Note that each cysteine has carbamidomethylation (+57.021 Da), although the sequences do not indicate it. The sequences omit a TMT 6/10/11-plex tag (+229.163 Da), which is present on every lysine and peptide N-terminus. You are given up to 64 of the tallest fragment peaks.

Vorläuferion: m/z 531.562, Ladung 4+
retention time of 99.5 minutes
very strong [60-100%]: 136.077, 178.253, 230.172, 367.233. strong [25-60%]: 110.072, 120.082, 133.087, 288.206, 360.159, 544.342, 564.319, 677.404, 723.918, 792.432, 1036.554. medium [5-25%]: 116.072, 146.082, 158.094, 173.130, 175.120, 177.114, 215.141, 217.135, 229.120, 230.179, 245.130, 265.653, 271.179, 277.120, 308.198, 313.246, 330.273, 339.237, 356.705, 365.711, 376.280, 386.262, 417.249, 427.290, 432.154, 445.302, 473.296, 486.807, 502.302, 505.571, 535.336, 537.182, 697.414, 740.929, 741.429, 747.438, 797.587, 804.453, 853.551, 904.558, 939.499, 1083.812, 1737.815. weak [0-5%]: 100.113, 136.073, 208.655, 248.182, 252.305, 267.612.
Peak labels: 110.072: imm H; 120.082: imm F; 136.077: imm Y; 158.094: y1-NH3; 175.120: y1; 217.135: int(PF-CO); 229.120: int(DL); 230.172: whole tag; 245.130: int(PF); 265.653: b2++; 271.179: y2-NH3; 277.120: int(FE); 288.206: y2; 339.237: a1; 356.705: b4-H2O++; 360.159: int(PFD); 365.711: b4++; 367.233: b1; 417.249: y3; 427.290: int(SK-H2O); 445.302: int(SK); 502.302: a2; 535.336: b5-H2O++; 544.342: b5++; 564.319: y4; 677.404: y5; 697.414: y9++; 723.918: b8++; 740.929: y10++; 741.429: y10++ M+1; 792.432: y6; 939.499: y7; 1036.554: y8
Rank 1: HYISKPFDLFELR
Assignment confidence: 0.99
Modified residues: only the fixed ones
Formula: C96[13C]8H157N21[15N]2O24
Explained intensity: 73%
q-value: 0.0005
Observed mass: 2122.219 Da

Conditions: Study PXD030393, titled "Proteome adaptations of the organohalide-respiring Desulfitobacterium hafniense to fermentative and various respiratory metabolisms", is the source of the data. The biological material was derived from Desulfitobacterium hafniense DCB-2. Sample conditions: strain: DCB-2; material: cells; extract: OFF-Gel peptide fraction; fraction: 09. Protein cleavage by trypsin. MS2 spectra: HCD, acquired on Orbitrap Fusion Lumos.